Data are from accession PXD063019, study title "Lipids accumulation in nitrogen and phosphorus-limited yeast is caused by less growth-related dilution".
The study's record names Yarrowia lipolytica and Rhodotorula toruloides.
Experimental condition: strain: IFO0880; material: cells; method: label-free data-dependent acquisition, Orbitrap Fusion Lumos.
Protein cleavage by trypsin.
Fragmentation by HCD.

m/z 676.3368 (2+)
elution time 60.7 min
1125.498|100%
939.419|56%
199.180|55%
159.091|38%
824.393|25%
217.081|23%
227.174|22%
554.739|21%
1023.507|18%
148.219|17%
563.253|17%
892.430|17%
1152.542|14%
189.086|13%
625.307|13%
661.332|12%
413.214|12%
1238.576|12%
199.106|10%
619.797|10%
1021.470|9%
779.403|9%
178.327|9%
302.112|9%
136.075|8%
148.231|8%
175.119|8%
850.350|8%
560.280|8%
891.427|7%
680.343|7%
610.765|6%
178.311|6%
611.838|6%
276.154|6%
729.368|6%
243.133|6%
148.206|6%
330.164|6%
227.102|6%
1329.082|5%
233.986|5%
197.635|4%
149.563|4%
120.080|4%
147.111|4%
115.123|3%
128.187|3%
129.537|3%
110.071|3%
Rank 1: ILWDYTFHEK - 99%
Modified residues: none; Elemental formula: C66H90N14O17; Theoretical neutral mass: 1350.6608 Da; Intensity explained: 61%; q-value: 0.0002; From protein: Actin-related protein 2 (FGENESH: predicted gene_11.37, A0A0K3CMH8); Residues the ladder does not order: none
Identified fragments: immonium H (110.071); immonium F (120.080); immonium Y (136.075); y1 (147.111); immonium W (159.091); a2 (199.180); b2 (227.174); y2 (276.154); int. WD (302.112); y3 (413.214); y8-NH3++ (554.739); y4 (560.280); y8++ (563.253); y9++ (619.797); y5 (661.332); y6 (824.393); y7 (939.419); y8 (1125.498); y9 (1238.576)